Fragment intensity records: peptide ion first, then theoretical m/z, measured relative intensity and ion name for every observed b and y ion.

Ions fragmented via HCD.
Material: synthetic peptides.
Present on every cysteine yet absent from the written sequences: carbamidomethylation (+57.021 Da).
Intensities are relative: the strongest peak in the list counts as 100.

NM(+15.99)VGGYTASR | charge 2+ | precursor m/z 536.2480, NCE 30
175.119 3 y(1)
262.086 69 b(2)
333.188 4 y(3)
361.154 10 b(3)
405.709 1 y(8) 2+
418.175 1 b(4)
434.236 10 y(4)
475.197 1 b(5)
479.227 2 y(9) 2+
597.299 5 y(5)
654.321 16 y(6)
711.342 100 y(7)
810.410 65 y(8)
957.446 1 y(9)

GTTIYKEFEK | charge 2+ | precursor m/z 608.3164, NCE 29
147.113 25 y(1)
159.076 12 b(2)
260.124 12 b(3)
276.155 7 y(2)
373.208 9 b(4)
422.216 7 y(6) 2+
423.224 16 y(3)
478.758 15 y(7) 2+
529.282 51 y(8) 2+
535.264 1 b(9) 2+
536.271 3 b(5)
552.266 20 y(4)
579.806 12 y(9) 2+
664.366 1 b(6)
680.361 32 y(5)
793.409 8 b(7)
843.425 100 y(6)
940.477 6 b(8)
956.509 31 y(7)
1057.556 22 y(8)
1069.520 7 b(9)

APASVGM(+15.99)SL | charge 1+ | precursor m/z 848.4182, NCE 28
169.097 28 b(2)
219.134 7 y(2)
240.134 29 b(3)
327.166 52 b(4)
366.169 27 y(3)
423.191 40 y(4)
426.235 100 b(5)
483.256 40 b(6)
522.259 52 y(5)
609.291 62 y(6)
630.292 67 b(7)
680.328 15 y(7)
717.324 45 b(8)
777.381 56 y(8)